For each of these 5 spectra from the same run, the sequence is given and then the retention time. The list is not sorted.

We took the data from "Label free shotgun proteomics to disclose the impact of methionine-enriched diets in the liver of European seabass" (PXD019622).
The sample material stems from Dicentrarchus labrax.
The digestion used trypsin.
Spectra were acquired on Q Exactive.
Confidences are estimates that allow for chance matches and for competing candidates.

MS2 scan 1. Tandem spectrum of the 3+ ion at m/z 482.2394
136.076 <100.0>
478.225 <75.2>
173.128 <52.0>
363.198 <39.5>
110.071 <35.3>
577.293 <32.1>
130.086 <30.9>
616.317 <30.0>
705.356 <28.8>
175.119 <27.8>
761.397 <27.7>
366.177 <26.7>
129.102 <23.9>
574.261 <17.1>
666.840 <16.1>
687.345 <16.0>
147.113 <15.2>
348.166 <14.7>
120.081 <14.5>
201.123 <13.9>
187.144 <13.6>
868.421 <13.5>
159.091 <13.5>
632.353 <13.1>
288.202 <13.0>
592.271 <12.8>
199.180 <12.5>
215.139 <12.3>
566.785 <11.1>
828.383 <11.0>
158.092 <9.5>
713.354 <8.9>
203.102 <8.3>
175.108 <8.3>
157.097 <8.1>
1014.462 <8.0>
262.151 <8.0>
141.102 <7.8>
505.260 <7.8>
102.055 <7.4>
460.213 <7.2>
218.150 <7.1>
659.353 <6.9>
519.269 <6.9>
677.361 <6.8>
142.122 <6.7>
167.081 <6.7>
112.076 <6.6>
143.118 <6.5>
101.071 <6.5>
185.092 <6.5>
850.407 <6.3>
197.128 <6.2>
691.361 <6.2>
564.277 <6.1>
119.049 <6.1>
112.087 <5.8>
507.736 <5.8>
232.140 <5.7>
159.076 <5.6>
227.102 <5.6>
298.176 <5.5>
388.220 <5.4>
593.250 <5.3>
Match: EVHPELYVDTSR
Match confidence: secure, 99%
Alternative assignments: none
Peak annotations: immonium Y at 136.076, y4+ at 478.225, y3+ at 363.198, immonium H at 110.071, y5+ at 577.293, b6+ at 705.356, y1+ at 175.119, b3+ at 366.177, b5-H2O+ at 574.261, b6-H2O+ at 687.345, b3-H2O+ at 348.166, a2+ at 201.123, b7+ at 868.421, b5+ at 592.271, y1-NH3+ at 158.092, y2+ at 262.151, a1+ at 102.055, y4-H2O+ at 460.213, a6+ at 677.361, b7-H2O+ at 850.407, a5+ at 564.277, immonium R-NH3 at 112.087, int(PE) at 227.102
Another precursor seems to contribute: TTIIWDAHTGEAK, charge 3, m/z 481.58; its peaks: y1+ at 147.113, b2+ at 203.102, y2+ at 218.150, y5+ at 505.260, y7+ at 713.354, y8+ at 828.383, y9+ at 1014.462
RT (min): 47.0

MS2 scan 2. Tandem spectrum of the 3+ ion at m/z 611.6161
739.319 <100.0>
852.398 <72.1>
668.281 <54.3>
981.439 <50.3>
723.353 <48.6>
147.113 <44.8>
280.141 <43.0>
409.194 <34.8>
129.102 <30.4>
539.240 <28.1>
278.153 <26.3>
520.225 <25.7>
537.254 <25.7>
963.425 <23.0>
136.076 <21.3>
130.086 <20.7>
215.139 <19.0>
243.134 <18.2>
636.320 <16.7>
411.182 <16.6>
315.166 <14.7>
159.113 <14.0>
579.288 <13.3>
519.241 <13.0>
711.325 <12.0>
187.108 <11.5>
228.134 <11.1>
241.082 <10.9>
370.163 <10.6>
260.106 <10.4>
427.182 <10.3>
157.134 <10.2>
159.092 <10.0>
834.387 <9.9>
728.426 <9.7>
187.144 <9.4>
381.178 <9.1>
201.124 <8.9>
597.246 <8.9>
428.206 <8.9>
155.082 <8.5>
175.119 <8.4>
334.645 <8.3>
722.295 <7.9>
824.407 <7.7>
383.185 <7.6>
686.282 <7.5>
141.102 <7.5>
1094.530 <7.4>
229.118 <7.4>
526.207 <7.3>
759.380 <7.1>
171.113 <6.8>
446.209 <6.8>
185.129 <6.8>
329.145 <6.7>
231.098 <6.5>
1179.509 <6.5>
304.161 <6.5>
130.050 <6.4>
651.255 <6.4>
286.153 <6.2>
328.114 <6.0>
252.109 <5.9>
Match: AAHMQEALEESVQMMK
Match confidence: secure, 99%
Alternative assignments: none
Peak annotations: b7+ at 739.319, b8+ at 852.398, b6+ at 668.281, b9+ at 981.439, y6+ at 723.353, y1+ at 147.113, b3+ at 280.141, y3+ at 409.194, y1-H2O+ at 129.102, b5+ at 539.240, y2+ at 278.153, y4-NH3+ at 520.225, y4+ at 537.254, y1-NH3+ at 130.086, int(LE-CO) at 215.139, int(LE) at 243.134, y5+ at 636.320, b4+ at 411.182, int(SVQ) at 315.166, int(SV-CO) at 159.113, y4-H2O+ at 519.241, a7+ at 711.325, int(SV) at 187.108, int(VQ) at 228.134, b7++ at 370.163, int(MQ) at 260.106, int(AL-CO) at 157.134, b8-H2O+ at 834.387, b6++ at 334.645, b7-NH3+ at 722.295, a8+ at 824.407, a4+ at 383.185, y9+ at 1094.530, int(HMQE) at 526.207, int(SVQM) at 446.209, int(AL) at 185.129, int(QEA) at 329.145, b11-H2O+ at 1179.509, b6-NH3+ at 651.255
RT (min): 82.8

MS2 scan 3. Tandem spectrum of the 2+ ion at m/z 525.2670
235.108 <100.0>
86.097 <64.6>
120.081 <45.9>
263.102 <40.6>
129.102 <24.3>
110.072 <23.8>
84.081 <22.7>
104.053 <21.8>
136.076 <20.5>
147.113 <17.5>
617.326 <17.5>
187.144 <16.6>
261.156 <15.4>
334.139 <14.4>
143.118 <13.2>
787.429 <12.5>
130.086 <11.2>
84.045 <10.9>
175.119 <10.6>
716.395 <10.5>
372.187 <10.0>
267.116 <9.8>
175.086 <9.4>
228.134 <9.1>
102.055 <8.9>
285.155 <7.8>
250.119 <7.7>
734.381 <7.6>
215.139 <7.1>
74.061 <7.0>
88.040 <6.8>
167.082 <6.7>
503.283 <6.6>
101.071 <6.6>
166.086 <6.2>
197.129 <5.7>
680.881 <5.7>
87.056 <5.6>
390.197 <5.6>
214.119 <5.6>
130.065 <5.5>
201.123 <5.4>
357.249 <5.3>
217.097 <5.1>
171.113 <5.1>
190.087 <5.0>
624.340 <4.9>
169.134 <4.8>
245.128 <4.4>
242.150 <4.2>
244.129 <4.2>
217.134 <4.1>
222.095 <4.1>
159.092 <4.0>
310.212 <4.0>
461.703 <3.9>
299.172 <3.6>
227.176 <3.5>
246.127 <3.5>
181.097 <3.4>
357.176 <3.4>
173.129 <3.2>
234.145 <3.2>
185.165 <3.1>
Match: DFAVNLENK
Match confidence: secure, 99%
Alternative assignments: none
Peak annotations: a2+ at 235.108, immonium L/I at 86.097, immonium F at 120.081, b2+ at 263.102, y1-H2O+ at 129.102, immonium K-NH3 at 84.081, y1+ at 147.113, y5+ at 617.326, y2+ at 261.156, b3+ at 334.139, int(AV-CO) at 143.118, y7+ at 787.429, y1-NH3+ at 130.086, immonium E-H2O at 84.045, y6+ at 716.395, y3-H2O+ at 372.187, int(NL) at 228.134, immonium E at 102.055, int(AVN) at 285.155, a1+ at 88.040, y4+ at 503.283, immonium N at 87.056, y3+ at 390.197, int(VN) at 214.119, int(AV) at 171.113, y2-NH3+ at 244.129, int(NLE) at 357.176
RT (min): 67.3

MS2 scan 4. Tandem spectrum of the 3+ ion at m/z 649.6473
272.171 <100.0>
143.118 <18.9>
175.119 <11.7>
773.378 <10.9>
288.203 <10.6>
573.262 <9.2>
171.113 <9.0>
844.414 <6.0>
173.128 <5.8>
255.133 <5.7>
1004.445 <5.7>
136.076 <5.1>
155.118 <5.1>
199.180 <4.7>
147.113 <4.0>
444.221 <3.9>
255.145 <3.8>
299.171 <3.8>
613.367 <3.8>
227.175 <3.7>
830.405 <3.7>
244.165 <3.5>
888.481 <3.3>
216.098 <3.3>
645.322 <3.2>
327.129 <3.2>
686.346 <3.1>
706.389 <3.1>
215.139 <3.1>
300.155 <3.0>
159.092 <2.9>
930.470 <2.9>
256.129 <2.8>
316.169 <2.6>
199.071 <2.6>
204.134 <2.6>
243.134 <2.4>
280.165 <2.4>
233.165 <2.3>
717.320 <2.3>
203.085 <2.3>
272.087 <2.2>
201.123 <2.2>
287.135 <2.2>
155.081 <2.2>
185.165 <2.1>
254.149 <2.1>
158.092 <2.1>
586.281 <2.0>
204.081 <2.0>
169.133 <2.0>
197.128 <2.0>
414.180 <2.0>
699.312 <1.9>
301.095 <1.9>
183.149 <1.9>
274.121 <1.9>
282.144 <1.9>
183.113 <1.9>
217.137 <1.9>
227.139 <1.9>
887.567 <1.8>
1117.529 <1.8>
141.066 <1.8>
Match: GIESQAMLLC[Carbamidomethyl]ASIEGDPR
Match confidence: secure, 99%
Alternative assignments: none
Peak annotations: y2+ at 272.171, a2+ at 143.118, y1+ at 175.119, y7+ at 773.378, y5+ at 573.262, b2+ at 171.113, y8+ at 844.414, int(SI-CO) at 173.128, y9+ at 1004.445, int(LL-CO) at 199.180, y4+ at 444.221, y2-NH3+ at 255.145, int(LL) at 227.175, b8+ at 830.405, int(SQ) at 216.098, y6+ at 686.346, int(IE-CO) at 215.139, b3+ at 300.155, int(AML) at 316.169, int(IE) at 243.134, b7+ at 717.320, int(AM) at 203.085, int(SI) at 201.123, y5++ at 287.135, y1-NH3+ at 158.092, b6+ at 586.281, b7-H2O+ at 699.312, int(LC[Carbamidomethyl]) at 274.121, b3-H2O+ at 282.144, int(SI-H2O) at 183.113, y10+ at 1117.529
RT (min): 113.9

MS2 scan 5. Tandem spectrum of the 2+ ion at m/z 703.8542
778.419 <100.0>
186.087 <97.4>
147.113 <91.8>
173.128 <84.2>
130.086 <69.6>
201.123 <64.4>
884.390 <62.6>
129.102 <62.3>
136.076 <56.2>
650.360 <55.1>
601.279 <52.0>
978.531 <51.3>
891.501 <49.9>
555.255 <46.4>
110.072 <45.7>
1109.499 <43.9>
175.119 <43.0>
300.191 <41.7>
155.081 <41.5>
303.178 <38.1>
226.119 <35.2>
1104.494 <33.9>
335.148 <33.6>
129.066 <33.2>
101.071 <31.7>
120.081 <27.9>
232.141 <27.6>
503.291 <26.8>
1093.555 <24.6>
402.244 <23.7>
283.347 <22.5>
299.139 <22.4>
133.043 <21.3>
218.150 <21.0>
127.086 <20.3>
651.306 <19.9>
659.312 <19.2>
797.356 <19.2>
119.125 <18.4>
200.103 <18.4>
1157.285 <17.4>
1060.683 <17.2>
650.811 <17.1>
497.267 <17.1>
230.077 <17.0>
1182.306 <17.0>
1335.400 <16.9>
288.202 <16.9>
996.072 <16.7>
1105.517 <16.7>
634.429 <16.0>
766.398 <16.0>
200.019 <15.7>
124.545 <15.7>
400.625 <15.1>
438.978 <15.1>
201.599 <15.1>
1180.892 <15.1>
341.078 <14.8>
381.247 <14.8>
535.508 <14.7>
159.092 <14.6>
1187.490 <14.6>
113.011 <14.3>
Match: GAANDSIQFTVAGR
Match confidence: secure, 99%
Alternative assignments: none
Peak annotations: y7+ at 778.419, y6+ at 650.360, y9+ at 978.531, y8+ at 891.501, y1+ at 175.119, y3+ at 303.178, b2+ at 129.066, a2+ at 101.071, immonium F at 120.081, y2+ at 232.141, y5+ at 503.291, y10+ at 1093.555, y4+ at 402.244, b3+ at 200.103
RT (min): 64.3